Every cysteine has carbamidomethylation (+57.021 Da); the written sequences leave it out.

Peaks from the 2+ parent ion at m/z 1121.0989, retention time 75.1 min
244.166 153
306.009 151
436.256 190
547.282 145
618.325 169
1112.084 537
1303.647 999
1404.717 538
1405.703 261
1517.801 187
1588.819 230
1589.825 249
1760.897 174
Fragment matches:
1303.647: y(11)
1404.717: y(12)
1517.801: y(13)
1588.819: y(14)
1760.897: y(16)
1112.084: prec-H2O++
1589.825: y(14) iso1
Match: QPVGVTAAITPWNFPAAMITR
ID confidence: 0.90
Elemental formula: C103H161N27O27S | Calculated monoisotopic mass: 2240.1776 Da | Intensity explained: 73% | Measured neutral mass: 2240.183 Da

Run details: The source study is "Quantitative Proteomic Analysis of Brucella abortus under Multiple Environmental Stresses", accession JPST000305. In terms of species, the sample is from Brucella abortus. The sample was digested using trypsin. Note that the instrument was Q Exactive.